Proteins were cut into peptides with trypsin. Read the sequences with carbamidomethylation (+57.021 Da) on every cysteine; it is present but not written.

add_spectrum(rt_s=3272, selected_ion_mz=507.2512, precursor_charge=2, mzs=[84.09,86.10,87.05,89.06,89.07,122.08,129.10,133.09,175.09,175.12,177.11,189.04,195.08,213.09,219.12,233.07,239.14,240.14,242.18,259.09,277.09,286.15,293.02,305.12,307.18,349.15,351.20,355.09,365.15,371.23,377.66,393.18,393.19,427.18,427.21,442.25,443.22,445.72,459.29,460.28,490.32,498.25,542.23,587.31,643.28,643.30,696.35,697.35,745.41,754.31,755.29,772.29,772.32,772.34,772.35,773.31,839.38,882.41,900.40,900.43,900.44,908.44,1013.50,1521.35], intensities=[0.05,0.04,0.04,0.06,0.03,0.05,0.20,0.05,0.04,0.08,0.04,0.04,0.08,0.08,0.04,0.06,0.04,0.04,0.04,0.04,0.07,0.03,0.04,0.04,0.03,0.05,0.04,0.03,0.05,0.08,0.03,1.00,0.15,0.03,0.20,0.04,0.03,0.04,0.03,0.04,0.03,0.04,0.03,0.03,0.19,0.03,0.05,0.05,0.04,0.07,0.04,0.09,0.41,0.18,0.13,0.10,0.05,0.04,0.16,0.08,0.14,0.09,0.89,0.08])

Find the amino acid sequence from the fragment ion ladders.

Converting the precursor at m/z 507.2512 (2+) to neutral mass gives 1012.488 Da.

y series read C-terminus first; origin at water plus a proton (19.018):
y1 175.12: +156.10 = R
y3 427.21: +252.09 = a gap, perhaps D + H
y4 542.23: +115.02 = D
y5 643.28: +101.05 = T
y6 772.32: +129.04 = E
y7 900.40: +128.08 = K
Subtracting the last y ion from MH+: 113.10 = L/I

Start at 1.007 (a proton) and follow the b series from the N-terminus:
b(n) 371.23: +370.22 = a stretch of undetermined residues
b(n) 587.31: +216.08 = a gap, perhaps D + T, or E + S
b(n) 839.38: +252.07 = a gap, perhaps D + H
Gap between the last b ion and the whole peptide (MH+, less water): 156.10 = R

The steps fix LKETD[252.07]R, where a mass stands for residues that they leave open. Any L could be I.

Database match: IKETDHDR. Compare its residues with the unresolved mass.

252.07 = HD (calculated 252.086)
Its calculated mass is 1012.494 Da, and the precursor gives 1012.488.

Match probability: 99%
Explained peaks: 175.12: y1; 427.21: y3; 542.23: y4; 643.28: y5; 772.32: y6; 900.40: y7; 371.23: b3; 587.31: b5; 839.38: b7; 754.31: y6-H2O; 755.29: y6-NH3; 377.66: y6-H2O^2; 882.41: y7-H2O; 498.25: parent-H2O^2; 1013.50: parent